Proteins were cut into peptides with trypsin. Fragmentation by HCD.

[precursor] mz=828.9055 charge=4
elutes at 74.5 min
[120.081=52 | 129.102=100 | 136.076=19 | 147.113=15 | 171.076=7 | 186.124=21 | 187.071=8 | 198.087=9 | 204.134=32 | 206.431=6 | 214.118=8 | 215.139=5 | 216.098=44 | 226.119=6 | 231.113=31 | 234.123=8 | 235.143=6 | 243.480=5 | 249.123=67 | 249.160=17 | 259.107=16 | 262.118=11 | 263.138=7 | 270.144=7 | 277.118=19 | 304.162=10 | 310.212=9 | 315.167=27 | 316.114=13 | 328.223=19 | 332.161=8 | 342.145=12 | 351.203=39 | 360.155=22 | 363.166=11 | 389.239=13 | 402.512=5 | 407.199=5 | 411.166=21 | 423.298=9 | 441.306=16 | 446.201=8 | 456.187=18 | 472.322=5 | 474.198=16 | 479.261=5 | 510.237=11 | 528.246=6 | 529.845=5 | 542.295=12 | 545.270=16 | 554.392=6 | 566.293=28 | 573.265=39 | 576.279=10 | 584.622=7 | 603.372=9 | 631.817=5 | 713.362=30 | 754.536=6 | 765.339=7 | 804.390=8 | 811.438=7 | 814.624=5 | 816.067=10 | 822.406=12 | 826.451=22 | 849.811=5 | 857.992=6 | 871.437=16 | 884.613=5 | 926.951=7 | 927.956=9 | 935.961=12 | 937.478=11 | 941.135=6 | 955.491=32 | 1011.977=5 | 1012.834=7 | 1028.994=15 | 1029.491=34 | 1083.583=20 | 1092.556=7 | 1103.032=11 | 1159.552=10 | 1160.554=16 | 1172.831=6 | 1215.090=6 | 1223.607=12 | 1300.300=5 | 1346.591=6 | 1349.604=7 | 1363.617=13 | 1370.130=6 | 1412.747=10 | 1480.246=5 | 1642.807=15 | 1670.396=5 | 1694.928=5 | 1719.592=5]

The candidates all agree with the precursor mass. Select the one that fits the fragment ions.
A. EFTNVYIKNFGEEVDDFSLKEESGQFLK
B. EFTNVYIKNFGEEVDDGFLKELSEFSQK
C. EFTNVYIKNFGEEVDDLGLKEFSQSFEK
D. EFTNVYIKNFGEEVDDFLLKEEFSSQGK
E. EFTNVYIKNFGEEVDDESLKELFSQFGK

EFTNVYIKNFGEEVDDESLKELFSQFGK (E). b and y ions that find a matching peak: 14 for A, 12 for B, 12 for C, 13 for D and 21 for E.

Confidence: 99%
Fragment ions: 129.102 = y1-H2O, 249.123 = a2, 120.081 = imm. F, 216.098 = internal TN, 351.203 = y3, 573.265 = b5-H2O, 1029.491 = y18^2 13C, 955.491 = y8, 204.134 = y2, 713.362 = y6, 566.293 = y5, 315.167 = internal TNV, 826.451 = y7, 360.155 = b3-H2O, 186.124 = y2-H2O, 1083.583 = y9, 277.118 = b2, 136.076 = imm. Y, 259.107 = b2-H2O, 474.198 = b4-H2O, 871.437 = y15^2, 1028.994 = y18^2, 147.113 = y1, 1642.807 = y14, 316.114 = internal GEE, 935.961 = y16^2, 542.295 = y9^2, 1223.607 = y21^2, 262.118 = internal NF, 510.237 = internal FSQF, 363.166 = internal FTN, 937.478 = y8-H2O, 1159.552 = y20^2, 816.067 = y21^3, 1412.747 = y12, 198.087 = internal TN-H2O, 187.071 = internal GE, 234.123 = internal NF-CO, 214.118 = internal NV, 926.951 = y16-H2O^2, 263.138 = internal VY, 1012.834 = y26^3, 941.135 = y24^3, 1215.090 = y21-NH3^2, 235.143 = internal VY-CO, 479.261 = y4